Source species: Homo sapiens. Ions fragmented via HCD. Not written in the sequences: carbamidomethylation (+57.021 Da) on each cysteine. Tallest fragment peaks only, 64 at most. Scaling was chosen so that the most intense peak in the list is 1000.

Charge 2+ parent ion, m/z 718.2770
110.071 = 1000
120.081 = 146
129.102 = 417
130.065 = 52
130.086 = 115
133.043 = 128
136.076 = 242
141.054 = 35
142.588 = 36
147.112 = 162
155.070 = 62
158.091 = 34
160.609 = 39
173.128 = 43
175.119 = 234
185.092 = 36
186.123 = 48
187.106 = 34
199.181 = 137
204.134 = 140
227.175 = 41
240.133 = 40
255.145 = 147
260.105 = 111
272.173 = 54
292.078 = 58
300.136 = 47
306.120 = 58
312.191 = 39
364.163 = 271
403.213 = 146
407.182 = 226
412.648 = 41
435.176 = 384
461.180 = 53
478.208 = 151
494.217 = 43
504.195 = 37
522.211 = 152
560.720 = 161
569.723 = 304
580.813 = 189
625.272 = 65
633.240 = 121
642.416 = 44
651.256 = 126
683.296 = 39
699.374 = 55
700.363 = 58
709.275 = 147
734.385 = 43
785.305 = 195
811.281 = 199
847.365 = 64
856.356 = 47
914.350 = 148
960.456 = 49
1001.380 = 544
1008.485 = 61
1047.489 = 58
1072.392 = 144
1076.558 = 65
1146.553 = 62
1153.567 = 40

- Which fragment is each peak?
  {"110.07": "Imm-H", "120.08": "Imm-F", "129.10": "y1-H2O", "130.09": "y1-NH3", "133.04": "Imm-C(cam)", "147.11": "y1", "186.12": "y2-H2O", "187.11": "y2-NH3", "204.13": "y2", "364.16": "y3", "407.18": "a3", "435.18": "b3", "461.18": "y4-NH3", "478.21": "y4", "494.22": "a4", "504.20": "b4-H2O", "522.21": "b4", "560.72": "y9-H2O 2+", "569.72": "y9 2+", "625.27": "y5", "633.24": "b5-H2O", "651.26": "b5", "709.28": "parent-H2O 2+", "785.31": "y6", "811.28": "b6", "914.35": "y7", "1001.38": "y8", "1072.39": "b8"}

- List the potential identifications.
  (pyro)-QWHSECFNCGK (confidence 99%)

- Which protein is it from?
  Four and a half LIM domains protein 5 (FHL5, Q5TD97), residues 244 to 254.

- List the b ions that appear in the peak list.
  b3, b4, b5, b6 and b8.

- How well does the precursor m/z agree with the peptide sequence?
  The calculated m/z is 718.2795, so the error is -3.5 ppm.

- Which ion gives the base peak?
  m/z 110.071 represents Imm-H, namely the immonium ion of histidine.